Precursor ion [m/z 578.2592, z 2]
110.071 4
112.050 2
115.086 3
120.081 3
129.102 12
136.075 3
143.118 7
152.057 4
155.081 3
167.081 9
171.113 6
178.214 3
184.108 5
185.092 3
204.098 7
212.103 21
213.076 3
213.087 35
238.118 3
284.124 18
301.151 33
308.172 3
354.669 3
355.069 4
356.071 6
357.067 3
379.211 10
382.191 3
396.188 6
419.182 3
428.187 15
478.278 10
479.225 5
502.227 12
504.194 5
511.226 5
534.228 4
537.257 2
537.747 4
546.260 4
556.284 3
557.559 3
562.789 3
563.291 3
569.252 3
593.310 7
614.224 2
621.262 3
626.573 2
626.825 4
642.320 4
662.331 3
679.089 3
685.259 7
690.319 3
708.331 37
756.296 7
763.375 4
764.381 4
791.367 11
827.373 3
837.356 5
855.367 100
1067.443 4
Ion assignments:
y2+: 204.098
y3+: 301.151
b2+: 171.113
b4+: 379.211
b5+: 478.278
b6+: 593.310
b7+: 708.331
b7++: 354.669
b8+: 855.367
b8++: 428.187
y3-NH3+: 284.124
y10-NH3+: 1067.443
y10-NH3++: 534.228
b7-H2O+: 690.319
b8-CH4SO+: 791.367
b8-H2O+: 837.356
b8-H2O++: 419.182
a2+: 143.118
a8+: 827.373
precursor-CH4SO++: 546.260
precursor-H2O++: 569.252
int PN-CO: 184.108
int PN: 212.103
int VAH: 308.172
imm H: 110.071
Sequences that fit:
- AVAHVDDM[+15.9949]PNA (prob. 0.99)
Molecular formula: C47H74N14O18S; Matched intensity: 63%; Protein match: Hemoglobin subunit alpha (HBA1, P69905); Measured neutral mass: 1154.504 Da; Order not fixed by the main ion series: A1-V2, A3-H4, N10-A11

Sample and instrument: organism=Homo sapiens. The experiment did not involve protease digestion of the sample. Instrument used: Orbitrap Fusion Lumos. Fragmentation used: HCD.